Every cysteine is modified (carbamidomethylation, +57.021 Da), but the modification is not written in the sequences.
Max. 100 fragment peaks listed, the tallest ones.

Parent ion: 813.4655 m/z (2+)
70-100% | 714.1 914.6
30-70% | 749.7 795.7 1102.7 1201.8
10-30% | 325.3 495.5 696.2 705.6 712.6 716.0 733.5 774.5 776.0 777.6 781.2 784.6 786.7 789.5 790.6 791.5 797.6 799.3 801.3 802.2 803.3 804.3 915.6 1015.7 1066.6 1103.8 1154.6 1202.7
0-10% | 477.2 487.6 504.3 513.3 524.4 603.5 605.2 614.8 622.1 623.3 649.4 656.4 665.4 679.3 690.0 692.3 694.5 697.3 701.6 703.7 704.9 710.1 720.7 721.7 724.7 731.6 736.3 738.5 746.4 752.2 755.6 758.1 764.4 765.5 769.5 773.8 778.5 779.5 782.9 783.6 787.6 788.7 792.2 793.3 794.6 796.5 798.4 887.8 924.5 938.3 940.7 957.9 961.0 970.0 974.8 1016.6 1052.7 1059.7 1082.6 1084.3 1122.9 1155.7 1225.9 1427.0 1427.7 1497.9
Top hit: KAPQVSTPTLVE[Methyl]VSR
Chance of being right: 75%
Other candidates: KAPQVSTPTLVEVSR[Methyl] - 15%
Localization is not certain.
From protein: Albumin (ALB, P49822) | Protein positions: 438-452 | Organism: Canis lupus | Precursor neutral mass: 1624.916 Da
Peaks accounted for for the leading candidate:
504.3	y4
524.4	b5
603.5	y5
694.5	b7-H2O
712.6	b7
714.1	y13++
749.7	y14++
791.5	b8-H2O
914.6	y8
915.6	y8 iso1
1015.7	y9
1016.6	y9 iso1
1102.7	y10
1103.8	y10 iso1
1122.9	b11
1201.8	y11
1202.7	y11 iso1
1427.0	y13
1497.9	y14

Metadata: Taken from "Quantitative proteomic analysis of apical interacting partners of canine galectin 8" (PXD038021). The analysed material came from Canis lupus familiaris. Proteins were digested with trypsin. Acquired on LTQ Orbitrap Elite with CID. Fragment m/z values are accurate only to about 0.5.